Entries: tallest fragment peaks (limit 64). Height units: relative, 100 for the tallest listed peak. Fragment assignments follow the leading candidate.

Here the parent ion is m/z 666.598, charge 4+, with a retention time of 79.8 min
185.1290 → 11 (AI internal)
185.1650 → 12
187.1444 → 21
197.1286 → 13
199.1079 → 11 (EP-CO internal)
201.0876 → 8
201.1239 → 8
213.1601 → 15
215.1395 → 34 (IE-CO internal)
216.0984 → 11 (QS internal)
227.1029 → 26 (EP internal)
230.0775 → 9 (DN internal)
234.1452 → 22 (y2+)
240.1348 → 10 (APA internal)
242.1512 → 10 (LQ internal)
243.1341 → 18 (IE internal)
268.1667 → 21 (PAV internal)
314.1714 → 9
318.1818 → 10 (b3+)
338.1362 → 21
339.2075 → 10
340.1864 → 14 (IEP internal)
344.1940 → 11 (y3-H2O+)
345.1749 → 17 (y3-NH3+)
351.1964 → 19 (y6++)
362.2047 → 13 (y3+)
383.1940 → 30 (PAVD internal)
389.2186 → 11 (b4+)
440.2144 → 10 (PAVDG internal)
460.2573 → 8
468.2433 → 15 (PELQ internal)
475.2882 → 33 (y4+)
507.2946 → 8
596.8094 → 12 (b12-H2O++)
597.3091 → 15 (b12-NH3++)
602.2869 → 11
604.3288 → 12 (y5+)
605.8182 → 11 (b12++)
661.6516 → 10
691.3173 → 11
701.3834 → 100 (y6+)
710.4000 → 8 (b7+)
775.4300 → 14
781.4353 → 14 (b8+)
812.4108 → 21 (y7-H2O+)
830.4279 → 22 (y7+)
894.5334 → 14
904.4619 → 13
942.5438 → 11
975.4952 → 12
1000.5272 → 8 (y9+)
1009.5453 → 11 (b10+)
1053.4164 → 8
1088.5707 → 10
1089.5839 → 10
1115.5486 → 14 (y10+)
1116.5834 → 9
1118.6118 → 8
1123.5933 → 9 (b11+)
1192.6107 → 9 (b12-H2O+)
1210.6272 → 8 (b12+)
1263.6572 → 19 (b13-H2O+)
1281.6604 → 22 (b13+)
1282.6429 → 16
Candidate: LGFAIAHALDNSAPAVDGIEPELQSK
Confidence: 0.99
Runners-up: none
Molecular formula: C118H187N31O39
Calculated mass: 2662.3602 Da

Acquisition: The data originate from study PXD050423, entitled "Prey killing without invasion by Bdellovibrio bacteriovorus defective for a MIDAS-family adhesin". Experimental condition: organism: Escherichia coli prey with Bdellovibrio bacteriovorus predator; strain: B. bacteriovorus HD100 Δbd0875 on E. coli S17-1; material: empty bdelloplasts enriched by Percoll gradient; genotype: predator deletion of bd0875 (MIDAS adhesin). Peptides were generated by digestion with trypsin. The instrument in this experiment was Q Exactive; ions were fragmented by HCD.